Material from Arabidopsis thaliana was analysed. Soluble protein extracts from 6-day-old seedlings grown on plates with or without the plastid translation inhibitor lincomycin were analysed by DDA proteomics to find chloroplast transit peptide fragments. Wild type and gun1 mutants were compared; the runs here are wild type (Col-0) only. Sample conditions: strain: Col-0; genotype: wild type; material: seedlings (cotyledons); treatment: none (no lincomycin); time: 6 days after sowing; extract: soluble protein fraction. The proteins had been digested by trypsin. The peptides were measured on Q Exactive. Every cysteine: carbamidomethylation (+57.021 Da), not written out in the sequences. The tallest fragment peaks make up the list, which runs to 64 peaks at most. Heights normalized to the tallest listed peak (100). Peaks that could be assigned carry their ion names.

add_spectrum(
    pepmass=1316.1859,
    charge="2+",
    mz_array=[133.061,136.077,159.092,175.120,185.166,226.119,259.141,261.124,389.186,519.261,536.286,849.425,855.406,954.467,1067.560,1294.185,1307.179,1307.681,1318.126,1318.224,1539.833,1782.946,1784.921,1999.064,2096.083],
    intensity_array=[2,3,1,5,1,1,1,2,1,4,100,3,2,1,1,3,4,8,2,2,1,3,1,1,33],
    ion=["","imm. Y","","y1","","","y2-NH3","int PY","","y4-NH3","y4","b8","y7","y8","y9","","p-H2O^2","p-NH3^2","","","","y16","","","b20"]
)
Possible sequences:
* YTQSGGVRPFGLSTLIVGFDPYTR (0.90)
PTMs: none
Formula: C121H183N31O35
Explained intensity: 91%
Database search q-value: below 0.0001
Protein's organism: Arabidopsis thaliana
Precursor neutral mass: 2630.357 Da
Order not shown by the fragments: Y1-R8, P9-L15, G18-D20, P21-T23